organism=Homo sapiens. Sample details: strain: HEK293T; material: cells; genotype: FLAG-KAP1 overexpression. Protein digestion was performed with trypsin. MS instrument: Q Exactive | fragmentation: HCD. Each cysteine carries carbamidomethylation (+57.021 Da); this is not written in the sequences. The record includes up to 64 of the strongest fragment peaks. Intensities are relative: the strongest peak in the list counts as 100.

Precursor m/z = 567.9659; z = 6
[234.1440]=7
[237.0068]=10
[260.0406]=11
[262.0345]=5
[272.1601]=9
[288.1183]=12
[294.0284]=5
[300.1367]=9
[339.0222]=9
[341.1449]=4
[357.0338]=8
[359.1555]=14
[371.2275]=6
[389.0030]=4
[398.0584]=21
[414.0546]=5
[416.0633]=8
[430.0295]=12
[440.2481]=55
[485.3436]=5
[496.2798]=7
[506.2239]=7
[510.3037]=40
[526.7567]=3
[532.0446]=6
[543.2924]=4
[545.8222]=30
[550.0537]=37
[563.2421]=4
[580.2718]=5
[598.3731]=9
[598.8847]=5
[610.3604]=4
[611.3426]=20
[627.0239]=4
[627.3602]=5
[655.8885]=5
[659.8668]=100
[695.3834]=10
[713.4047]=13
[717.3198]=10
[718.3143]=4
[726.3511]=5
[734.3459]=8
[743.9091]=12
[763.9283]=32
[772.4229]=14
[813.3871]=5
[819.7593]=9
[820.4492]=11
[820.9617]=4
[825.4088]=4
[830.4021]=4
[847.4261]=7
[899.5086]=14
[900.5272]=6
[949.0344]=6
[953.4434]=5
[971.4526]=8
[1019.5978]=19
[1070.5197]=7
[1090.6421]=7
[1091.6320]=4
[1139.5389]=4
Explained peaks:
234.14 y2
1019.60 y10
510.30 y10++
1090.64 y11
545.82 y11++
611.34 y12++
659.87 y13++
440.25 y13+++
695.38 y14++
743.91 y15++
496.28 y15+++
772.42 y16++
819.76 y25+++
288.12 b3
359.16 b4
506.22 b5
563.24 b6
734.35 b7
847.43 b8
341.14 b4-H2O
717.32 b7-NH3
830.40 b8-NH3
300.14 int(APM)
Ranking:
#1 SAEAFGK(carb)IVAERPGTNSTGPAPMAPPRAPGPLSK, probability 0.40
Precursor neutral mass: 3401.752 Da